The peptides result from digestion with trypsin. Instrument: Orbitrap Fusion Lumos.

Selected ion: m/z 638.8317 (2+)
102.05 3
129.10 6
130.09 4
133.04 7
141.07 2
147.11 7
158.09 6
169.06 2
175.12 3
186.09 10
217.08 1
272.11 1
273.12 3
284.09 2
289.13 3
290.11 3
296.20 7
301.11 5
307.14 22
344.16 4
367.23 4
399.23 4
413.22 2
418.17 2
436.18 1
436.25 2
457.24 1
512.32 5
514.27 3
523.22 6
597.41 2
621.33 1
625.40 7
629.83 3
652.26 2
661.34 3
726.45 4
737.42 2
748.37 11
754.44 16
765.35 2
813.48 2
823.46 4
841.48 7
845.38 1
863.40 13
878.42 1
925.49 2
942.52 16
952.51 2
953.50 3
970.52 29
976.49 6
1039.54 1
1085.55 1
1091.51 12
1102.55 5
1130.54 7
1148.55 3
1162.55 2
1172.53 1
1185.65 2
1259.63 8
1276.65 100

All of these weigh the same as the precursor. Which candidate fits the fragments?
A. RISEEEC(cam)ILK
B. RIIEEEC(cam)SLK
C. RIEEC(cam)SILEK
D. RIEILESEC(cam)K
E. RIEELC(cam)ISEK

D fits best.

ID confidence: secure
What each peak is:
E immonium	102.05
y1-H2O	129.10
y1-NH3	130.09
C(cam) immonium	133.04
y1	147.11
y2-H2O	289.13
y2-NH3	290.11
y2	307.14
b3	399.23
y3-H2O	418.17
y3	436.18
b4	512.32
y4	523.22
a5	597.41
b5	625.40
precursor-H2O(2+)	629.83
y5	652.26
a6	726.45
b6-NH3	737.42
b6	754.44
y6	765.35
a7	813.48
b7-H2O	823.46
b7	841.48
y7	878.42
a8	942.52
b8-H2O	952.51
b8-NH3	953.50
b8	970.52
a9	1102.55
b9	1130.54
precursor	1276.65